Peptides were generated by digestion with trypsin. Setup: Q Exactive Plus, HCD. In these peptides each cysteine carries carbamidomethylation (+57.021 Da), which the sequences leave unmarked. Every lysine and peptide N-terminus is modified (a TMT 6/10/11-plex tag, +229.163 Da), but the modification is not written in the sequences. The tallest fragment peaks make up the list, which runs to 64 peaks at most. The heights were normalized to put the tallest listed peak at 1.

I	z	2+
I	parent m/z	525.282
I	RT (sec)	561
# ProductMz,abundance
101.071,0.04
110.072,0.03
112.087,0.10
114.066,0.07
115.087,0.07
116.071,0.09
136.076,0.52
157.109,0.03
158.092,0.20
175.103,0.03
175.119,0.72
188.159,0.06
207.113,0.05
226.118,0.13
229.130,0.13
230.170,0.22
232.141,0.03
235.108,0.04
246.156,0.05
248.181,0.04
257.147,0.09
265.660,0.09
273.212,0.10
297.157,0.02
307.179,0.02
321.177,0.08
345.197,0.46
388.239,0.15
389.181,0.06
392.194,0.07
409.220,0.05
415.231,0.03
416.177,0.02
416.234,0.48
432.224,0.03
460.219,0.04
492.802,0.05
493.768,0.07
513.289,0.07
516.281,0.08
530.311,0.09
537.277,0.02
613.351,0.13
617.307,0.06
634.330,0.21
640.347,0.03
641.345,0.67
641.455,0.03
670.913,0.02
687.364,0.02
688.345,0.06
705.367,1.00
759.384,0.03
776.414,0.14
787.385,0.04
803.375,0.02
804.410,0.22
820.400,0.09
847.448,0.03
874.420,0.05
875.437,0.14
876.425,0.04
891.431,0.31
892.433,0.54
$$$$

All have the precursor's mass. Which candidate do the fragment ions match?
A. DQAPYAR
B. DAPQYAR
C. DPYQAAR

DAPQYAR, option B. Matched ions (b and y): 8 for A, 11 for B and 6 for C.

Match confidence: secure, 99%
Peak labels: 175.119 y1 +R; 246.156 y2 +A; 409.220 y3 +Y; 537.277 y4 +Q; 634.330 y5 +P; 705.367 y6 +A; 345.197 b1 +D; 416.234 b2 +A; 513.289 b3 +P; 641.345 b4 +Q; 804.410 b5 +Y; 157.109 y1-H2O; 158.092 y1-NH3; 229.130 y2-NH3; 392.194 y3-NH3; 617.307 y5-NH3; 688.345 y6-NH3; 787.385 b5-NH3; 388.239 a2; 613.351 a4; 776.414 a5; 516.281 p-H2O++; 207.113 int(YA-CO); 226.118 int(PQ); 235.108 int(YA); 297.157 int(APQ); 389.181 int(PQY); 460.219 int(APQY); 101.071 imm Q; 112.087 imm R-NH3; 136.076 imm Y; 230.170 cleaved tag